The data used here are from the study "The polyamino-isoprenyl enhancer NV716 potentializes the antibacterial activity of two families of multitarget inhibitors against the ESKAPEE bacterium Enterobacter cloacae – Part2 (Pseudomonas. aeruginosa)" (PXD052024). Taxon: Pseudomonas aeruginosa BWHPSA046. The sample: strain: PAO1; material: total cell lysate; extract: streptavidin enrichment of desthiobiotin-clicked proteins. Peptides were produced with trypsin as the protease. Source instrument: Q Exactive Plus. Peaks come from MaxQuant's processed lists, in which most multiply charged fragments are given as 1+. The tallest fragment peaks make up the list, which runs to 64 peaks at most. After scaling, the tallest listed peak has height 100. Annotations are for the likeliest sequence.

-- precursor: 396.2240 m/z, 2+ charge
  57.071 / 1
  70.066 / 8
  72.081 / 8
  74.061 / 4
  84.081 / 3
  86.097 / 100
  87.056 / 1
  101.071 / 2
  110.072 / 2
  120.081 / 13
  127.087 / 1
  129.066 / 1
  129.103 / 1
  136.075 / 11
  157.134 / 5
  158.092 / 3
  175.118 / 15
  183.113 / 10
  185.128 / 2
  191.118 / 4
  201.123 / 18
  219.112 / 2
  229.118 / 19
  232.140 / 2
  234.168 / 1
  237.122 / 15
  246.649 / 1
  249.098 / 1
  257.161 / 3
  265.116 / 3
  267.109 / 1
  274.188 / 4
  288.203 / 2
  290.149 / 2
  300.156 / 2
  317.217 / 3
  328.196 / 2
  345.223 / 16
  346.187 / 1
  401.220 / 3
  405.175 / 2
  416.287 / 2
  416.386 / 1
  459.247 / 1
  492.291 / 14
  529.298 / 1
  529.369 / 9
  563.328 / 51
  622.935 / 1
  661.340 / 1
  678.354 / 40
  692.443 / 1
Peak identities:
* 175.118 = y1 +R
* 274.188 = y2 +V
* 345.223 = y3 +A
* 492.291 = y4 +F
* 246.649 = y4++
* 563.328 = y5 +A
* 678.354 = y6 +D
* 229.118 = b2 +LD
* 300.156 = b3 +A
* 158.092 = y1-NH3
* 257.161 = y2-NH3
* 328.196 = y3-NH3
* 201.123 = a2
* 191.118 = internal-AF-CO
* 219.112 = internal-AF
* 290.149 = internal-AFA
* 405.175 = internal-DAFA
* 72.081 = imm. V
* 86.097 = imm. L/I
* 120.081 = imm. F
Suggested sequence: LDAFAVR (confidence 99%)
Mods: none | Precursor mass error: -0.4 ppm | Explained intensity: 76% | Bond coverage: 6 of 6 | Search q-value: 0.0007 | Precursor neutral mass: 790.433 Da | Residues the ladder does not order: none